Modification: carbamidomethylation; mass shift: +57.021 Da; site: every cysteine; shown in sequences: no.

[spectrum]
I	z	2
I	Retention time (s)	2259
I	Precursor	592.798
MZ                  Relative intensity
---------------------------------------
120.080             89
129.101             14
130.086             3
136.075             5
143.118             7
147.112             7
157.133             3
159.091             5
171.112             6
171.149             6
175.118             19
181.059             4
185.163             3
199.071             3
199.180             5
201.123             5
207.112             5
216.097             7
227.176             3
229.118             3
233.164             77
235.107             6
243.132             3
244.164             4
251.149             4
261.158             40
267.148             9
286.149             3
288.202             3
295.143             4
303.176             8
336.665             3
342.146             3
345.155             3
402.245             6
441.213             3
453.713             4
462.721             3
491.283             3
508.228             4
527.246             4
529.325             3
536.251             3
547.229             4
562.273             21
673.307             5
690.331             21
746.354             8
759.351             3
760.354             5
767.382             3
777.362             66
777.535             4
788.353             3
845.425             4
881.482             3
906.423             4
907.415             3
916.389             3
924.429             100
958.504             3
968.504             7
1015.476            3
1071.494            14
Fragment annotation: 175.118 = y1 +R, 303.176 = y2 +Q, 402.245 = y3 +V, 562.273 = y4 +C, 690.331 = y5 +Q, 777.362 = y6 +S, 924.429 = y7 +F, 462.721 = y7++, 1071.494 = y8 +F, 536.251 = y8++, 261.158 = b2 +LF, 286.149 = y2-NH3, 673.307 = y5-NH3, 759.351 = y6-H2O, 906.423 = y7-H2O, 453.713 = y7-H2O++, 527.246 = y8-H2O++, 233.164 = a2, 207.112 = internal FS-CO, 216.097 = internal SQ, 235.107 = internal FS, 267.148 = internal FF-CO, 295.143 = internal FF, 120.080 = immonium F
Peptide: LFFSQCVQR
Match probability: 99%
Mods: only the fixed ones
Formula: C53H81N15O14S
Calculated monoisotopic mass: 1183.5808 Da
Explained intensity: 75%
Cleavages seen: 8 of 8
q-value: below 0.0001
From protein: Helicase SKI2W (skih-2, Q19103)
Location: 598-606
Organism: Caenorhabditis elegans
Observed mass: 1183.581 Da
Order taken from the database: none

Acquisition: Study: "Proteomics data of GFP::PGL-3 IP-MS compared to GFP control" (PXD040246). The sample originates from Caenorhabditis elegans. Sample details: material: embryos; treatment: heat stress (26 °C); extract: GFP-Trap immunoprecipitation. Peptides were produced with trypsin as the protease. Run on Orbitrap Exploris 480, fragmented with HCD.